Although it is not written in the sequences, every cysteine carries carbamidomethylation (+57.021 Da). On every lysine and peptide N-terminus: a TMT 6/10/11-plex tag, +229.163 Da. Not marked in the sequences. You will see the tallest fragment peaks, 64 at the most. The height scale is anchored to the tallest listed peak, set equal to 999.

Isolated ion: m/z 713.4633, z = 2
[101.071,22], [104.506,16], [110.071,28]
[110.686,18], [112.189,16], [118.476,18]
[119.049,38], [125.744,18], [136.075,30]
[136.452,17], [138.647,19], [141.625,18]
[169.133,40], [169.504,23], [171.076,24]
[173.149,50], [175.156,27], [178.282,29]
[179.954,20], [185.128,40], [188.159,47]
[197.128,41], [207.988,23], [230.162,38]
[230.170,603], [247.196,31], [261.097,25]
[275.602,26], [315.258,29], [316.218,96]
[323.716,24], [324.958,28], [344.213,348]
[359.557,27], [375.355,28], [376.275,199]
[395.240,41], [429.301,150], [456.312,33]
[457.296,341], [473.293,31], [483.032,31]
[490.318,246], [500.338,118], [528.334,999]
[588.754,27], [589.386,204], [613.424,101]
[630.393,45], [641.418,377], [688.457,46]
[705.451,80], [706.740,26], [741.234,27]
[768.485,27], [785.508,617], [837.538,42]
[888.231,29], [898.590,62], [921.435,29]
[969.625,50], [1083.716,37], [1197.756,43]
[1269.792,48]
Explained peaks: 376.28 -> y(1) +K, 490.32 -> y(2) +N, 589.39 -> y(3) +V, 688.46 -> y(4) +V, 785.51 -> y(5) +P, 898.59 -> y(6) +I, 969.63 -> y(7) +A, 344.21 -> b(1) +N, 457.30 -> b(2) +L, 528.33 -> b(3) +A, 641.42 -> b(4) +I, 837.54 -> b(6) +PV, 473.29 -> y(2)-NH3, 768.49 -> y(5)-NH3, 316.22 -> a(1), 429.30 -> a(2), 500.34 -> a(3), 613.42 -> a(4), 169.13 -> internal-PV-CO, 185.13 -> internal-LA, 197.13 -> internal-PV, 230.17 -> cleaved tag
Rank 1: NLAIPVVNK 99%
Modifications: only the fixed ones | Formula: C60[13C]8H118N14[15N]2O16 | Explained intensity: 79% | Order not fixed by the main ion series: none

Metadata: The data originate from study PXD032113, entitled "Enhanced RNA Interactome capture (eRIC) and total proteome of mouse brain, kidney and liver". Sample origin: Mus musculus. Sample conditions: strain: C57BL/6J; genotype: wild type. Proteins were cut into peptides with trypsin. Run on Orbitrap Fusion Lumos.